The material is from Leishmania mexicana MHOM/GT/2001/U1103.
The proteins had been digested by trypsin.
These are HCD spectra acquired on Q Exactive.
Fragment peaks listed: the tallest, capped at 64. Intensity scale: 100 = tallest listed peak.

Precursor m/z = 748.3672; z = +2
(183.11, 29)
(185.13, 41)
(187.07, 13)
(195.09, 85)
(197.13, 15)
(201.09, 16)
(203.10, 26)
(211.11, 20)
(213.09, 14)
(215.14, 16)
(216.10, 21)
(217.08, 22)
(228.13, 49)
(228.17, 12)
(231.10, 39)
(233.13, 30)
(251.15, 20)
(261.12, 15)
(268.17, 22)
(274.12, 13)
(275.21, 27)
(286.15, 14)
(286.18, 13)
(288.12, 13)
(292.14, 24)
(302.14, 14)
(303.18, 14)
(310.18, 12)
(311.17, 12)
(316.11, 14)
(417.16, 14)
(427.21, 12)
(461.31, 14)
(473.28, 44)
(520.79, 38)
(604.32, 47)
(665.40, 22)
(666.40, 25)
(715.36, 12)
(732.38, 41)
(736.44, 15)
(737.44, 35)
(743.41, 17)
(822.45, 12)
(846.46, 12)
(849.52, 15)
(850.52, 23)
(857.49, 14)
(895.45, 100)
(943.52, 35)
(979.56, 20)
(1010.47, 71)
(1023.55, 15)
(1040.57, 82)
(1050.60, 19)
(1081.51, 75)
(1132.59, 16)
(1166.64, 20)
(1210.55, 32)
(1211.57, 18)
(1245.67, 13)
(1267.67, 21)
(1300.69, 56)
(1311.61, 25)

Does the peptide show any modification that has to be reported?
No modifications to list.

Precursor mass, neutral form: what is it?
1494.720 Da, obtained as 2 × (m/z − 1.00728).

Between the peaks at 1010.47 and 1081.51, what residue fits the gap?
The residue matching the gap of 71.04 is alanine (A), residue mass 71.04.

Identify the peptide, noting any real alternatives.
ALTEADYQMGLQR 99%

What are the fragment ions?
185.13 [b2], 268.17 [b3-H2O], 286.15 [y2-NH3], 286.18 [b3], 302.14 [internal TEA], 303.18 [y2], 316.11 [internal EAD], 417.16 [internal TEAD], 473.28 [y4], 604.32 [y5], 732.38 [y6], 895.45 [y7], 1010.47 [y8], 1081.51 [y9], 1210.55 [y10], 1311.61 [y11]
Probable co-eluting peptide: LNTDAELAGFSVKK/2 at m/z 746.90, with 228.13 [b2], 275.21 [y2], 461.31 [y4], 665.40 [y6], 736.44 [y7], 849.52 [y8]